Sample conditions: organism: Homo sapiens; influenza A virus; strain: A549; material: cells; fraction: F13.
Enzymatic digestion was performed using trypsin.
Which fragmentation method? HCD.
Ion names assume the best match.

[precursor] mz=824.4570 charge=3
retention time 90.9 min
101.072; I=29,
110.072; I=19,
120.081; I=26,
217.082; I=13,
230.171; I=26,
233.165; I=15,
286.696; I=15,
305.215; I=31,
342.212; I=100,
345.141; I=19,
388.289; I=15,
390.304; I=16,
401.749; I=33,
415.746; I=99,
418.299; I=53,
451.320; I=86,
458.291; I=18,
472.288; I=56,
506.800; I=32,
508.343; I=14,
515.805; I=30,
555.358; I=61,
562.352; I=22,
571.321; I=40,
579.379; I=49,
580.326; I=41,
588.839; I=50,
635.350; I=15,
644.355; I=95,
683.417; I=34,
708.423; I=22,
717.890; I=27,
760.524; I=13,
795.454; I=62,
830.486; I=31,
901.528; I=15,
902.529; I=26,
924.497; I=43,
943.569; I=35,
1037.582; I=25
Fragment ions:
101.07,imm Q
110.07,imm H
120.08,imm F
217.08,internal-SE
305.22,tag ion
342.21,b3++
345.14,internal-SEQ
390.30,a1
415.75,b4++
418.30,b1
451.32,y1
472.29,b5++
506.80,b6-H2O++
515.81,b6++
555.36,b2
562.35,y2-NH3
571.32,b7-H2O++
579.38,y2
580.33,b7++
635.35,b8-H2O++
644.36,b8++
683.42,b3
708.42,y3
717.89,b9++
795.45,y4
830.49,b4
924.50,y5
943.57,b5
1037.58,y6
Suggested sequence: (tmtpro)-IHQFLSEQFLESEQK(tmtpro)
Assignment confidence: 0.99
Modified residues: a TMTpro tag on the N-terminus and a TMTpro tag on K15; Error: +5.6 ppm; Explained intensity: 83%; Bonds covered: 14 of 14; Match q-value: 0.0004; Neutral mass: 2470.349 Da